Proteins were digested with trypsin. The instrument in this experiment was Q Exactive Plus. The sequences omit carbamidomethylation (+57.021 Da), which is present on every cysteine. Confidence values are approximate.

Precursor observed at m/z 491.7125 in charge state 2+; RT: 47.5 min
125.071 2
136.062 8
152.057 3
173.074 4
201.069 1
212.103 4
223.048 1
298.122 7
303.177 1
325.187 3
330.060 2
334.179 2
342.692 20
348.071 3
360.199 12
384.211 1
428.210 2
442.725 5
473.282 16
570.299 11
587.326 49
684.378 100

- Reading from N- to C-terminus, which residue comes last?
  The residue is arginine (R).

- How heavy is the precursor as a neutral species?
  First m/z − 1.00728, then × 2: 981.410 Da.

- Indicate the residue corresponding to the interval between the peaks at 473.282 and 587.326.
  The gap amounts to 114.044; the matching residue is asparagine (N) at residue mass 114.043.

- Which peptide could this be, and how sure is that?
  S[+79.9663]MPNLGAGR
Probability correct: 99%

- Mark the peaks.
  y7 684.378, y6 587.326, y7++ 342.692, y5 473.282, y4 360.199, y6-NH3 570.299, b3-H3PO4 298.122, p-H3PO4++ 442.725, int PN 212.103, int PNL 325.187, y7-NH3++ 334.179, y3 303.177, b2-H3PO4 201.069

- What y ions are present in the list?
  y3, y4, y5, y6 and y7.

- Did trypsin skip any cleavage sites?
  None.